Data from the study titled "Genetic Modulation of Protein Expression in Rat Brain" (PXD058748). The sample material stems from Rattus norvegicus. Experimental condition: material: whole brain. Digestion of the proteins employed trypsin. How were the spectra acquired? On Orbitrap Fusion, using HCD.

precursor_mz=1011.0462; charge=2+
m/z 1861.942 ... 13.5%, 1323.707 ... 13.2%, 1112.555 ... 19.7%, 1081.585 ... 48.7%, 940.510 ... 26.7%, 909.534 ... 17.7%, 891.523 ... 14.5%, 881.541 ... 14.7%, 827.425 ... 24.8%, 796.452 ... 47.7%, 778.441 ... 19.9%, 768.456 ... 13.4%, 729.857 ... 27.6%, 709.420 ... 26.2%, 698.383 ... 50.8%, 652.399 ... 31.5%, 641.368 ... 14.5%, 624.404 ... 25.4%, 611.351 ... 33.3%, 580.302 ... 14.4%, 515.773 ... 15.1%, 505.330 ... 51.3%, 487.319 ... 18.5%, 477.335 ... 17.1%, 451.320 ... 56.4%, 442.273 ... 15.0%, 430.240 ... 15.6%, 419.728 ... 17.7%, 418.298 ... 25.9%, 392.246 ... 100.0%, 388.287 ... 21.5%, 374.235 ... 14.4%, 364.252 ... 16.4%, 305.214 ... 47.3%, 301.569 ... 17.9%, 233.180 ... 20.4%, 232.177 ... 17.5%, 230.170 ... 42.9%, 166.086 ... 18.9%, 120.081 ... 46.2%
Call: [+304.2071]-SLFGSIGDIESC[+57.0215]K[+304.2071]
Posterior probability: 99%
Next best: n/a
Modified residues: a TMTpro tag on the N-terminus, carbamidomethylation on C12 and a TMTpro tag on K13
Chemical formula: C76[13C]14H147N17[15N]4O28S
Theoretical neutral mass: 2020.0796 Da
Share of listed intensity explained: 71%
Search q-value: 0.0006
Observed mass: 2020.078 Da
Order not shown by the fragments: G7-D8
Identified fragments: 451.320: y1, 611.351: y2, 698.383: y3, 827.425: y4, 940.510: y5, 1112.555: y7, 392.246: b1, 505.330: b2, 652.399: b3, 709.420: b4, 796.452: b5, 909.534: b6, 1081.585: b8, 1323.707: b10, 487.319: b2-H2O, 778.441: b5-H2O, 891.523: b6-H2O, 364.252: a1, 477.335: a2, 624.404: a3, 768.456: a5, 881.541: a6, 120.081: immonium F, 305.214: intact tag